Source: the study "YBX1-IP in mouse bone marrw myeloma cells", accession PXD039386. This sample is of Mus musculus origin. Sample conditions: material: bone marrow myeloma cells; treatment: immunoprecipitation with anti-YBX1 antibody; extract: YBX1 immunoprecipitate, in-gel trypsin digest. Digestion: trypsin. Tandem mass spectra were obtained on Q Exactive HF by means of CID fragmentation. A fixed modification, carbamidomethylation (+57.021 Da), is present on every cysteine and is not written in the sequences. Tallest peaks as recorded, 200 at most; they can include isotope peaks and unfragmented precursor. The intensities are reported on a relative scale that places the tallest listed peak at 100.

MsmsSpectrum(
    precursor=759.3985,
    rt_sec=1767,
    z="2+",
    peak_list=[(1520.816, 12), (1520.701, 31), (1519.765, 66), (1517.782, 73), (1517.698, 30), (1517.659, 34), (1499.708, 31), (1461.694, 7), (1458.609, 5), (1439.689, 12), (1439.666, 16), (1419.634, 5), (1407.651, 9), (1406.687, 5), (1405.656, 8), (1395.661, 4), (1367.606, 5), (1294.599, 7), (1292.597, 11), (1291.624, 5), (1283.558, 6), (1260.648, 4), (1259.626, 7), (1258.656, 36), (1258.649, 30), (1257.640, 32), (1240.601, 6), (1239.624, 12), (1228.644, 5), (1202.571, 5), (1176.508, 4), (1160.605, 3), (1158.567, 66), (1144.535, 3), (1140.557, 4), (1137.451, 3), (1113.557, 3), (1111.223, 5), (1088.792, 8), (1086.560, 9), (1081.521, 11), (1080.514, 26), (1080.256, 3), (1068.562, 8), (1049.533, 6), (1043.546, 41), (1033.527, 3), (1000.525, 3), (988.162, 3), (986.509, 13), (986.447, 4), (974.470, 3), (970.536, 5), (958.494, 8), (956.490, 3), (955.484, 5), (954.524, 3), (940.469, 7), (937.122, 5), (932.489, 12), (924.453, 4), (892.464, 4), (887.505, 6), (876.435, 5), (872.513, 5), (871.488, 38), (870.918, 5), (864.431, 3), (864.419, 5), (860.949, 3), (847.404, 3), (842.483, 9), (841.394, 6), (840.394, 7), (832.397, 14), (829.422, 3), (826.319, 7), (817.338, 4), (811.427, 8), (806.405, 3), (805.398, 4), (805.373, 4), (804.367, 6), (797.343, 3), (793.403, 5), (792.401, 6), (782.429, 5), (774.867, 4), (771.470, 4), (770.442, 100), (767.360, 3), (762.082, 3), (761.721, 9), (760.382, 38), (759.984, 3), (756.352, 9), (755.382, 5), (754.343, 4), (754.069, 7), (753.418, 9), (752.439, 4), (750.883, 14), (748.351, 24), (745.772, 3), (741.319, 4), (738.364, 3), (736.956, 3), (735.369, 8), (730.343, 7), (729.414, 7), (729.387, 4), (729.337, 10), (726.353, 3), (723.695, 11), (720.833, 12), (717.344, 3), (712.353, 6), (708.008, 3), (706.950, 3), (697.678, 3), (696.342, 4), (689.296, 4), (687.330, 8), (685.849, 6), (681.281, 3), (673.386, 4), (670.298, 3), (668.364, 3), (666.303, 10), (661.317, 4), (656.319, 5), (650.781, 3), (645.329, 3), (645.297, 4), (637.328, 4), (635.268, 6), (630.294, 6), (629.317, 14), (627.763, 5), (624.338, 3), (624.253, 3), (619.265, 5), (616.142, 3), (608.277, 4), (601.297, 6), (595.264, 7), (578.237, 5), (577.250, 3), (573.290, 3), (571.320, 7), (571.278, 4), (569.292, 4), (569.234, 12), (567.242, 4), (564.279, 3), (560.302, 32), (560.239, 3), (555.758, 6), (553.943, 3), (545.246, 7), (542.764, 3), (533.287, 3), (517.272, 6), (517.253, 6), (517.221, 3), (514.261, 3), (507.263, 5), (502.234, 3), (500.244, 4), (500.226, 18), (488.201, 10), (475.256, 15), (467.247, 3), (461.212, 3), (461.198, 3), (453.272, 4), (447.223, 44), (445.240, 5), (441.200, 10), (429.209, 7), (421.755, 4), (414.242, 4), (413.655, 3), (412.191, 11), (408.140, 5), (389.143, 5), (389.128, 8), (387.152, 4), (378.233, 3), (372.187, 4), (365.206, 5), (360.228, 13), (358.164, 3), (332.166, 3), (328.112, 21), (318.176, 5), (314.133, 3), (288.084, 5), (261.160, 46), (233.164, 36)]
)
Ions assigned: y_3 (318.176), y_4 (447.223), y_5 (560.302), y_6 (673.386), y_7 (770.442), y_8 (871.488), y_9 (986.509), y_10 (1043.546), y_11 (1158.567), y_12 (1257.640), y_12 2+ (629.317), y_13 2+ (685.849), b_2 (261.160), b_3 (360.228), b_4 (475.256), b_7 (748.351), b_9 (958.494), y_4-H2O (429.209), y_7-H2O (752.439), y_7-NH3 (753.418), y_11-H2O (1140.557), y_11-NH3 2+ (571.278), y_12-H2O (1239.624), y_12-NH3 (1240.601), b_5-H2O (514.261), b_9-H2O (940.469), a_2 (233.164), parent-NH3 2+ (750.883), parent (1517.782), internal-DGD (288.084), internal-DTP (314.133), internal-VDGD (387.152), internal-DGDT (389.128), internal-PLIE (453.272), internal-PLIENG (624.338), y_12 isotope (1258.649)
Candidates:
- FIVDGDTPLIENGK | 99%
Modified residues: none
Molecular formula: C68H108N16O23
Calculated monoisotopic mass: 1516.7773 Da
Precursor error: +3.4 ppm
Share of listed intensity explained: 39%
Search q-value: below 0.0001
Source protein: Unconventional myosin-Id (Myo1d, Q5SYD0)
Protein positions: 282-295
Protein's organism: Mus musculus
Precursor neutral mass: 1516.782 Da
Order not fixed by the main ion series: N12-K14